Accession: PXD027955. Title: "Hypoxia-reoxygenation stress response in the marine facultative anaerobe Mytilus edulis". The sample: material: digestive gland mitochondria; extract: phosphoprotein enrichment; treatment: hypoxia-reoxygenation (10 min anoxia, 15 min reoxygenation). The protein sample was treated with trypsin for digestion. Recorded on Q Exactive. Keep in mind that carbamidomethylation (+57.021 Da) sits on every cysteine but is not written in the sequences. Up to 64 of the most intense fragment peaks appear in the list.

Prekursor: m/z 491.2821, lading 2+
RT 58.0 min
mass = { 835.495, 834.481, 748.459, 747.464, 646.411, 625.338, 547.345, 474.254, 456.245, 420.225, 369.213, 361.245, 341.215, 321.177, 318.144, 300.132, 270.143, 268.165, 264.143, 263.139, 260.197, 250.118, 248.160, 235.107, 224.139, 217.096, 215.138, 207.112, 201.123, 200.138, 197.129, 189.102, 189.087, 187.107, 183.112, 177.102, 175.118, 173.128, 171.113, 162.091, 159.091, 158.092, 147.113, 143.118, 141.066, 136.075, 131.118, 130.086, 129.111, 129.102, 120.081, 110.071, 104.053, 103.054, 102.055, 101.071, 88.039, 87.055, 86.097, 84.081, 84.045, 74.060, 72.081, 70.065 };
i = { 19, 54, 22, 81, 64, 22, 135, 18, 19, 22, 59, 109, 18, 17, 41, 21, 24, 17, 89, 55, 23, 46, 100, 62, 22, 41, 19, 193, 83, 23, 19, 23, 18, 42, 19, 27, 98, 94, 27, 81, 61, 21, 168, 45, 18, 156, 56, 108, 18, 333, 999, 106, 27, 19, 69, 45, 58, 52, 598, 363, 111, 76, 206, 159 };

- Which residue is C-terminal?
  The residue is lysine (K).

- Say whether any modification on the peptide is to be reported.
  Negative.

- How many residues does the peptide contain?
  Residues: 9.

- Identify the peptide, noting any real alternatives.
  1. FSTVSVITK, probability 90%

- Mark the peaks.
    120.08 imm. F
  86.10 imm. L/I
  84.08 imm. K-NH3
  129.10 y1-H2O
  72.08 imm. V
  207.11 a2
  147.11 y1
  547.35 y5
  361.25 y3
  130.09 y1-NH3
  248.16 y2
  173.13 internal TV-CO
  201.12 internal TV
  747.46 y7
  74.06 imm. T
  646.41 y6
  235.11 b2
  187.11 internal VS
  318.14 b3-H2O
  217.10 b2-H2O
  215.14 internal IT
  197.13 internal IT-H2O
  183.11 internal TV-H2O
  189.09 internal ST

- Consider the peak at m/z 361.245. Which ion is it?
  The annotation at m/z 361.245 is y3, which stands for the last 3 residues (ITK), charge 1+.